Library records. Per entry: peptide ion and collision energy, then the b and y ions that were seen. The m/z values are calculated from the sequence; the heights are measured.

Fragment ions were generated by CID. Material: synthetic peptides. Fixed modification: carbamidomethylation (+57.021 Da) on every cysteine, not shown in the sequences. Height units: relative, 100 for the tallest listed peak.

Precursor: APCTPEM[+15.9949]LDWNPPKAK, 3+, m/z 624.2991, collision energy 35
270.679/5 y5++
327.700/2 y6++
329.128/7 b3
346.245/2 y3
420.740/15 y7++
430.175/13 b4
443.298/8 y4
478.253/5 y8++
527.228/7 b5
534.795/5 y9++
540.350/53 y5
608.313/13 y10++
654.393/18 y6
656.271/10 b6
672.834/2 y11++
721.361/68 y12++
771.885/48 y13++
803.306/15 b7
827.374/7 b14++
840.473/12 y7
851.900/100 y14++
862.892/10 b15++
900.426/7 y15++
916.390/7 b8
955.500/7 y8
1031.417/25 b9
1068.584/3 y9
1217.497/3 b10
1331.539/3 b11

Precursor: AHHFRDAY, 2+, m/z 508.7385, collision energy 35
182.081/3 y1
209.103/55 b2
253.118/2 y2
325.169/1 b5++
336.161/3 y5++
346.162/10 b3
382.683/14 b6++
404.690/36 y6++
418.202/33 b7++
473.220/21 y7++
493.231/3 b4
524.246/6 y4
649.332/2 b5
671.315/32 y5
764.359/2 b6
808.374/100 y6
835.396/2 b7

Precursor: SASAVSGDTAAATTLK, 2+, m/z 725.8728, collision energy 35
246.108/2 b3
260.197/1 y2
317.146/7 b4
361.245/5 y3
416.214/17 b5
462.292/11 y4
503.246/22 b6
533.329/9 y5
560.267/4 b7
567.804/4 y12++
603.322/8 y13++
604.366/18 y6
646.838/21 y14++
675.294/12 b8
682.357/5 y15++
776.342/10 b9
847.379/5 b10
891.478/8 y9
918.416/4 b11
948.500/100 y10
989.453/5 b12
1035.532/99 y11
1090.501/3 b13
1134.600/21 y12
1191.549/2 b14
1205.637/3 y13
1304.633/2 b15